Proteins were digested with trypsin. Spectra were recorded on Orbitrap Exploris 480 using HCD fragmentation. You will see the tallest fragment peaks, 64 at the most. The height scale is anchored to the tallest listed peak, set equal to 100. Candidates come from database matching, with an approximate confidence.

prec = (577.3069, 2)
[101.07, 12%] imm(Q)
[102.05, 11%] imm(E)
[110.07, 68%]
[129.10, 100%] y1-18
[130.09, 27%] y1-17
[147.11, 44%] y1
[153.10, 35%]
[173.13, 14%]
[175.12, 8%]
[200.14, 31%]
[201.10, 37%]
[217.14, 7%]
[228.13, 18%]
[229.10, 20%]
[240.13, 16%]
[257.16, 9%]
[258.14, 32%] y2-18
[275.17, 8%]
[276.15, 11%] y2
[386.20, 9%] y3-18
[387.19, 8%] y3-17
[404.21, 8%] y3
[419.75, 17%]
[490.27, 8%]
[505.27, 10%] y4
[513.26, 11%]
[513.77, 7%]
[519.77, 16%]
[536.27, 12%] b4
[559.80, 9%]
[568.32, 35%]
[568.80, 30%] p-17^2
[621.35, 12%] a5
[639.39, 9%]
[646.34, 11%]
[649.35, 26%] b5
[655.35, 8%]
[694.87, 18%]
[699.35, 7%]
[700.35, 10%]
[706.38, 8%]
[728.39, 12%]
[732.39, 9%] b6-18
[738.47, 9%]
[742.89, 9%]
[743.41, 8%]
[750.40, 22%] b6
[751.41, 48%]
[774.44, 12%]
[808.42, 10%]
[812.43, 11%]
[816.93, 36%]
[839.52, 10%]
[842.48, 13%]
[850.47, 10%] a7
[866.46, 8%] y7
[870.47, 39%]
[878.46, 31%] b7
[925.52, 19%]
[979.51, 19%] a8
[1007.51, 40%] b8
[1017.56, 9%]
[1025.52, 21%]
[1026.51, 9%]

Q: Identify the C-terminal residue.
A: Residue: lysine (K).

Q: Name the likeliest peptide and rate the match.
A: MRTFITQEK
Estimated probability: 99%